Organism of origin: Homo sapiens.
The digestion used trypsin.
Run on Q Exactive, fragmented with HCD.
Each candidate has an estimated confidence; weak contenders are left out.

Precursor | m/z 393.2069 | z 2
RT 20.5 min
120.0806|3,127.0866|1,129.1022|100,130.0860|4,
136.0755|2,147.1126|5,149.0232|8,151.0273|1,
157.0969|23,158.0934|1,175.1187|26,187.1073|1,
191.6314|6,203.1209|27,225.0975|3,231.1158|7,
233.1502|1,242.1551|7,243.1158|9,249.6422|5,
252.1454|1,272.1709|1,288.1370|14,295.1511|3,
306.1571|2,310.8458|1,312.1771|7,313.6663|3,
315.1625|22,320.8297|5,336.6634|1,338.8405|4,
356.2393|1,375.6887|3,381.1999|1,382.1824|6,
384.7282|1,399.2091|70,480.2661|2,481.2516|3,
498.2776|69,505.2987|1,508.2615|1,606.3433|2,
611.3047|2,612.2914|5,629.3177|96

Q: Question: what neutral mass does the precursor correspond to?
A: 784.399 Da, where the mass equals 2 times (m/z − 1.00728).

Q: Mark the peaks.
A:
m/z 175.1187: y(1) +R
m/z 312.1771: y(2) +H
m/z 399.2091: y(3) +S
m/z 498.2776: y(4) +V
m/z 249.6422: y(4)^2
m/z 629.3177: y(5) +M
m/z 315.1625: y(5)^2
m/z 157.0969: b(2) +GV
m/z 288.1370: b(3) +M
m/z 158.0934: y(1)-NH3
m/z 295.1511: y(2)-NH3
m/z 381.1999: y(3)-H2O
m/z 382.1824: y(3)-NH3
m/z 480.2661: y(4)-H2O
m/z 481.2516: y(4)-NH3
m/z 612.2914: y(5)-NH3
m/z 129.1022: a(2)
m/z 187.1073: VS internal
m/z 203.1209: VM-CO internal
m/z 225.0975: SH internal
m/z 231.1158: VM internal

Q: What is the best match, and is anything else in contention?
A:
1. GVMVSHR, probability 99%

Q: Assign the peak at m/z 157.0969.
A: That peak, m/z 157.0969, is b(2): the first 2 residues (GV), charge 1+.

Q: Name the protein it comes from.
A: Gamma-enolase (ENO2, P09104), residues 366 to 372; the same sequence is also encoded elsewhere (other genes: 3).